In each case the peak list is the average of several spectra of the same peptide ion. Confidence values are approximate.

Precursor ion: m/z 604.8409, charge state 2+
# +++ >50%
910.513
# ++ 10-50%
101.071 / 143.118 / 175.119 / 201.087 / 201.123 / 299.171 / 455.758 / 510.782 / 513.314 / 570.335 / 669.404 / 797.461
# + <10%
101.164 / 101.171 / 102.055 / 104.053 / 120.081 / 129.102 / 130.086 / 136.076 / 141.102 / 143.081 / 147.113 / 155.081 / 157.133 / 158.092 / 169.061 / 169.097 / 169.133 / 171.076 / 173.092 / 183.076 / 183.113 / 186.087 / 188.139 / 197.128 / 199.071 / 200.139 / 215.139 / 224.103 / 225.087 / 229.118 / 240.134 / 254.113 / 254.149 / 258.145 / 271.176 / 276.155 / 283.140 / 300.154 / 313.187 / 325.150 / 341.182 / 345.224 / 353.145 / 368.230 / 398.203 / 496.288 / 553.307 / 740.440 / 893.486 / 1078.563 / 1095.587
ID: IGQP[Oxidation]GAVGPAGIR
Confidence: secure
Cleavages seen: 9 of 12
Peak identities:
immonium Q: 101.071
int(PA-CO): 141.102
int(P[Oxidation]G-CO): 143.081
a2: 143.118
int(GP): 155.081
y1-NH3: 158.092
int(PA): 169.097
int(P[Oxidation]G): 171.076
y1: 175.119
int(GQ): 186.087
int(VGP): 254.149
a3: 271.176
int(GPAG): 283.140
b3: 299.171
int(P[Oxidation]GAV): 341.182
y3: 345.224
int(P[Oxidation]GAVG): 398.203
y10 2+: 455.758
y5-NH3: 496.288
y5: 513.314
y6-NH3: 553.307
y6: 570.335
y7: 669.404
y8: 740.440
y9: 797.461
y10-NH3: 893.486
y10: 910.513
y12-NH3: 1078.563
y12: 1095.587

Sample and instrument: Taxonomy: Escherichia coli. The fragments were produced by HCD.